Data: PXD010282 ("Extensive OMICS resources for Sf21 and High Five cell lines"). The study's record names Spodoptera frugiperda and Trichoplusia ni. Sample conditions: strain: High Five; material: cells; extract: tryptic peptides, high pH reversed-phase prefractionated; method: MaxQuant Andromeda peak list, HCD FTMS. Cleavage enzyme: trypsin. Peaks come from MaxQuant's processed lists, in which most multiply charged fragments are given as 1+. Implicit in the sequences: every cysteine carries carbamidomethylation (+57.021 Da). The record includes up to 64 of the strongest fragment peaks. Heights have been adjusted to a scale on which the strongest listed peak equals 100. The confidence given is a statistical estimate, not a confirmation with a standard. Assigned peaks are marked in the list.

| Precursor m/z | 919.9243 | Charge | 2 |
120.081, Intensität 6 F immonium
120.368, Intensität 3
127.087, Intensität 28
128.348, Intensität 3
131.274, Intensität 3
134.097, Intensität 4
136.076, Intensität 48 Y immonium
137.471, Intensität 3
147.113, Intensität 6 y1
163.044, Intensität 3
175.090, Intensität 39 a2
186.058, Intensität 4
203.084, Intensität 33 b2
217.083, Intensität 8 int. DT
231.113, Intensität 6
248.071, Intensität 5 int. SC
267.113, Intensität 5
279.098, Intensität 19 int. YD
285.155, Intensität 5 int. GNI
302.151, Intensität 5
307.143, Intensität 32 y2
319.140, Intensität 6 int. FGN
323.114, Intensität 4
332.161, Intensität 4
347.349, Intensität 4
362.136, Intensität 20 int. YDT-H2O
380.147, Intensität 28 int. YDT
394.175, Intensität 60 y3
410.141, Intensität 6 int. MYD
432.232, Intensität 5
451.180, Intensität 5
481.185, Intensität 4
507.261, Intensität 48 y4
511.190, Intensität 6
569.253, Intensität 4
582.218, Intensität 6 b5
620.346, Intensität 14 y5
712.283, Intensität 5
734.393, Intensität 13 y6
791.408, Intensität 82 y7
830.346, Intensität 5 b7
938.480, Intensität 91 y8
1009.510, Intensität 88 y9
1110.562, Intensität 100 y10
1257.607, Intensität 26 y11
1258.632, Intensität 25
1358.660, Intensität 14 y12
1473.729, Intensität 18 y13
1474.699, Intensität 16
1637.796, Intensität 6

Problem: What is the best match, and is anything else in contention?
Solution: AMYDTFTAFGNILSCK (99%)

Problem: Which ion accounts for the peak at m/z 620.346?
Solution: The m/z 620.346 peak is y5, meaning the last 5 residues (ILSCK), charge 1+.

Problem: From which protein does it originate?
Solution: Polyadenylate-binding protein (LOC113496349, A0A7E5VT50, Trichoplusia ni), residues 114 to 129.

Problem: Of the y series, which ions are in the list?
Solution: y1, y2, y3, y4, y5, y6, y7, y8, y9, y10, y11, y12 and y13.

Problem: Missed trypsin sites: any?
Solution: None were missed.